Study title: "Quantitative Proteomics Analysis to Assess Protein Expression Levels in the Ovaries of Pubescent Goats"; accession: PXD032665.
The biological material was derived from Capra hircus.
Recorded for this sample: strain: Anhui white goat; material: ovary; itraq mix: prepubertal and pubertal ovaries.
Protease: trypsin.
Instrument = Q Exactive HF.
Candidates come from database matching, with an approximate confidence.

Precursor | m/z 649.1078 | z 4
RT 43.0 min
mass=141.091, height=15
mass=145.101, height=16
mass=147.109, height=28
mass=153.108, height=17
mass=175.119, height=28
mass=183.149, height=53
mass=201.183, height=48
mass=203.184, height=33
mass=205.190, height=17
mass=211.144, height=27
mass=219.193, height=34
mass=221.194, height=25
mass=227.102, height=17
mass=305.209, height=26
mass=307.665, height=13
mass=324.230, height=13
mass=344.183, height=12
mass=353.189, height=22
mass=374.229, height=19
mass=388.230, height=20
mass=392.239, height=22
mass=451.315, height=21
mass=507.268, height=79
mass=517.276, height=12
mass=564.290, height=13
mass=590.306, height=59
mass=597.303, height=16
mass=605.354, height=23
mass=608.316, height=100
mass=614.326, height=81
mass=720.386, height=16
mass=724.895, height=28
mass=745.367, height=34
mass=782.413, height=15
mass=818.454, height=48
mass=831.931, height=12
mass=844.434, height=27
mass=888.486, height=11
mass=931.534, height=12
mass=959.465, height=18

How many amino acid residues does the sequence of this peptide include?
Residue count: 18.

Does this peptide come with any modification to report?
Yes, this peptide carries an iTRAQ 8-plex tag on the N-terminus, deamidation on N2 and an iTRAQ 8-plex tag on K10.

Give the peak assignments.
{"175.119": "y1 +R", "388.230": "y3 +VN", "517.276": "y4 +E", "614.326": "y5 +P", "307.665": "y5²⁺", "745.367": "y6 +M", "844.434": "y7 +V", "959.465": "y8 +D", "724.895": "y10²⁺ +GK(itraq8)", "782.413": "y11²⁺ +D", "831.931": "y12²⁺ +V", "888.486": "y13²⁺ +L", "392.239": "b1 +(itraq8)-S", "507.268": "b2 +N(deam)", "608.316": "b3 +T", "818.454": "b5 +PI", "931.534": "b6 +L", "597.303": "y5-NH3", "590.306": "b3-H2O", "183.149": "PI-CO internal", "211.144": "PI internal", "227.102": "PE internal", "324.230": "PIL internal", "605.354": "DGK(itraq8) internal", "720.386": "DGK(itraq8)D internal"}

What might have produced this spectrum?
(itraq8)-SN(deam)TPILVDGK(itraq8)DVMPEVNR
Assignment confidence: very high, 99%

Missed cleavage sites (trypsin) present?
1 (after K10).

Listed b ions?
b1, b2, b3, b5 and b6.

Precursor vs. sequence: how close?
That is an error of -0.8 ppm, since the calculated m/z is 649.1083.